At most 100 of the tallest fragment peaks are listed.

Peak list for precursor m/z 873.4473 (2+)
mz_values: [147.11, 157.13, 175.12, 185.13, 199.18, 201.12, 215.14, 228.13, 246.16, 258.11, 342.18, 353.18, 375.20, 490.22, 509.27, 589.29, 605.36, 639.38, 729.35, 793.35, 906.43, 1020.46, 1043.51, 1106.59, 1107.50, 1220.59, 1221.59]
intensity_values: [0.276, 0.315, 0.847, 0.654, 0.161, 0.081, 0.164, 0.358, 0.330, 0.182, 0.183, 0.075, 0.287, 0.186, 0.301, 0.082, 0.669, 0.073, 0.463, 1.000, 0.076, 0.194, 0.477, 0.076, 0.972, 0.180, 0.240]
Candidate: ALLNNLSNLGM(ox)VDEAR
ID confidence: very high, 99%
Alternative assignments: -
Modifications: oxidation on M11
Share of listed intensity explained: 82%
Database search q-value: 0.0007
Neutral mass: 1744.880 Da
Identified fragments: a2 = 157.13; y1 = 175.12; b2 = 185.13; int. LS = 201.12; int. LN = 228.13; y2 = 246.16; int. LNN = 342.18; y3 = 375.20; y4 = 490.22; b5-17 = 509.27; y5 = 589.29; b6 = 639.38; y7-64 = 729.35; y7 = 793.35; y8 = 906.43; y9 = 1020.46; y10-64 = 1043.51; y10 = 1107.50; y11 = 1220.59; y11 13C = 1221.59

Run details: The sample: organism: Homo sapiens; material: dental calculus (archaeological); extract: SP3 protein extraction, trypsin digest. Proteolysis: trypsin. The instrument used was Q Exactive.